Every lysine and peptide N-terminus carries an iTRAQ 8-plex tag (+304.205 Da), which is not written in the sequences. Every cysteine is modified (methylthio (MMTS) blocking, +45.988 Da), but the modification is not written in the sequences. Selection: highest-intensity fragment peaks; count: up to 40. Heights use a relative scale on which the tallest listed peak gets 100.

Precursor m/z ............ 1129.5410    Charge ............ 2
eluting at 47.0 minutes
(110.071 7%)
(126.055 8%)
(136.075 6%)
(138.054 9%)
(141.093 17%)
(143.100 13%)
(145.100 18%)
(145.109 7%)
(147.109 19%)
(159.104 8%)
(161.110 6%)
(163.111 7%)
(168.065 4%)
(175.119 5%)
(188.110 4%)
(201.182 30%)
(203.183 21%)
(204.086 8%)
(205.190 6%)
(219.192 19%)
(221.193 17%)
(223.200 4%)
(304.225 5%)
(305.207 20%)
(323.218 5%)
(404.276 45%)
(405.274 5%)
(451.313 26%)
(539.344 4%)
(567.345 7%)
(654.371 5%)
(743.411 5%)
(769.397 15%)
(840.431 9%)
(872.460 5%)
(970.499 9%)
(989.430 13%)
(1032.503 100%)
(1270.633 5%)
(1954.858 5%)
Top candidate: VYSDACPVSNEYEK
Confidence: 0.99
PTMs: only the fixed ones
Chemical formula: C84[13C]14H152N22[15N]2O32S2
Calculated mass: 2257.0856 Da
Explained intensity: 26%
Bonds covered: 9 of 13
Observed mass: 2257.067 Da
Residues the ladder does not order: P7-N10, Y12-E13
Assignments:
(110.071 7%) [unknown]
(126.055 8%) [unknown]
(136.075 6%) [imm(Y)]
(138.054 9%) [unknown]
(141.093 17%) [unknown]
(143.100 13%) [unknown]
(145.100 18%) [unknown]
(145.109 7%) [unknown]
(147.109 19%) [unknown]
(159.104 8%) [unknown]
(161.110 6%) [unknown]
(163.111 7%) [unknown]
(168.065 4%) [unknown]
(175.119 5%) [unknown]
(188.110 4%) [unknown]
(201.182 30%) [unknown]
(203.183 21%) [unknown]
(204.086 8%) [unknown]
(205.190 6%) [unknown]
(219.192 19%) [unknown]
(221.193 17%) [unknown]
(223.200 4%) [unknown]
(304.225 5%) [unknown]
(305.207 20%) [unknown]
(323.218 5%) [unknown]
(404.276 45%) [b1]
(405.274 5%) [unknown]
(451.313 26%) [y1]
(539.344 4%) [a2]
(567.345 7%) [b2]
(654.371 5%) [b3]
(743.411 5%) [y3]
(769.397 15%) [b4]
(840.431 9%) [b5]
(872.460 5%) [y4]
(970.499 9%) [unknown]
(989.430 13%) [b6]
(1032.503 100%) [unknown]
(1270.633 5%) [unknown]
(1954.858 5%) [unknown]

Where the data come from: Organism(s): Trichinella pseudospiralis. Sample conditions: material: excretory-secretory products of muscle larvae; time: muscle larva stage; isolates mixed: USA, Australia, Russia (2 channels each). The sample was digested using trypsin. The instrument in this experiment was Q Exactive.